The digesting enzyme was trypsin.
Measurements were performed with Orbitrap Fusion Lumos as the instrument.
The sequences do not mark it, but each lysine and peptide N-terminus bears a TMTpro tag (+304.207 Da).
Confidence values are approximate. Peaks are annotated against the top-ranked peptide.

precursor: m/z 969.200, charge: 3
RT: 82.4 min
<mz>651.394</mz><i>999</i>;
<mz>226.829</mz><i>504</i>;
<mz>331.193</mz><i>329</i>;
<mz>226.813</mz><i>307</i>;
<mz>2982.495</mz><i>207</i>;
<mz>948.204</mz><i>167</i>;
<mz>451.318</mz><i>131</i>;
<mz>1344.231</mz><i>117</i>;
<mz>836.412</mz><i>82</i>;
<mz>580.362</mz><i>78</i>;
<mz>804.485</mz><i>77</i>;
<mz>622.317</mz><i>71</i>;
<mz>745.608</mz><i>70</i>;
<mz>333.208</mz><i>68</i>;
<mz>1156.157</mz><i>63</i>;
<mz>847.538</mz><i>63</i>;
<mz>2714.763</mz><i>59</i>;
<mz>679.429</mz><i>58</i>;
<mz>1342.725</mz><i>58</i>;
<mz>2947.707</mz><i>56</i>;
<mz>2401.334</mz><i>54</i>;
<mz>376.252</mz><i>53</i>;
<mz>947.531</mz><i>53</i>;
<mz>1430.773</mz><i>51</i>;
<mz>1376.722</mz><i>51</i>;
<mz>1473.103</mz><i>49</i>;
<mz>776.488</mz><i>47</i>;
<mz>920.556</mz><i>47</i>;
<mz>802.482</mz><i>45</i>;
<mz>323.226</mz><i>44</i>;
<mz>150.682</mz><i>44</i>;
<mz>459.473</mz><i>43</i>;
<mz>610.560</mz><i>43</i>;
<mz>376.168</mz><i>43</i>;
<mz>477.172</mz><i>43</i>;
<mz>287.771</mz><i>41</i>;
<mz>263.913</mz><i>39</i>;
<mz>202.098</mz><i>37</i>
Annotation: y1 +K at 451.318; y2 +E at 580.362; y3 +V at 679.429; y9^2 at 847.538; b1 +A at 376.252; b3 +MD at 622.317; b5 +VD at 836.412
Hits:
  AMDVDGM(+15.99)GDKIIDQLVEK (prob. 90%)
Molecular formula: C107[13C]21H216N24[15N]6O40S2; Theoretical neutral mass: 2904.5758 Da; Share of listed intensity explained: 12%; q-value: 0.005; Order not fixed by the main ion series: M2-D3, V4-D5, G6-D9, K10-L15